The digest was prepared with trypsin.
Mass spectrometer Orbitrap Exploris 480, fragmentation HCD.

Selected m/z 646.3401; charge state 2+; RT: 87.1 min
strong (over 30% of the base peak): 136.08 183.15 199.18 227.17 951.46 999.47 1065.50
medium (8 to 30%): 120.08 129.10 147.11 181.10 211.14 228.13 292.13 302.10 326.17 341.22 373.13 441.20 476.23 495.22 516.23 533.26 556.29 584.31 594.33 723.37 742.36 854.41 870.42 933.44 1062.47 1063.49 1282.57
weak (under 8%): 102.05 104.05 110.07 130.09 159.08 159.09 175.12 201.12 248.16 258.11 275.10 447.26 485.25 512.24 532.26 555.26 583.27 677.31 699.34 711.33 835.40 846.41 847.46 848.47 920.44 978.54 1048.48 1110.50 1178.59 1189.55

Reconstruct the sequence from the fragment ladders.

The precursor, m/z 646.3401 with charge state 2+, has neutral mass 1290.666 Da.

Series: y; read from: C-terminus; start: water plus a proton (19.018):
y1 147.11: +128.09 = K
y(n) 594.33: +447.22 = a gap (residues unknown)
y(n) 723.37: +129.04 = E
y(n) 854.41: +131.04 = M
y(n) 951.46: +97.05 = P
y(n) 1065.50: +114.04 = N
y(n) 1178.59: +113.09 = L/I
Whole peptide (MH+) minus the last y ion: 113.08 = L/I

b series (read from the N-terminus; start 1.007, a proton):
b2 227.17: +226.16 = maybe L/I + L/I
b3 341.22: +114.05 = N

The steps fix LLNPME<gap 447.22>K, where a mass stands for residues that they leave open. Each L may be isoleucine.

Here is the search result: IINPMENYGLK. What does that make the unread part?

NYGL weighs 447.212, for the gap of 447.22.
The whole peptide comes to 1290.664 Da, against 1290.666 measured.

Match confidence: very strong, 99%
Peak labels:
- y8, 951.46
- a2, 199.18
- imm(Y), 136.08
- y9, 1065.50
- b2, 227.17
- y8++, 476.23
- b3, 341.22
- y6, 723.37
- y8-H2O, 933.44
- y7, 854.41
- y1, 147.11
- y1-H2O, 129.10
- internal IN, 228.13
- y5, 594.33
- y9++, 533.26
- imm(E), 102.05
- y1-NH3, 130.09
- y9-NH3, 1048.48
- imm(M), 104.05
- y10, 1178.59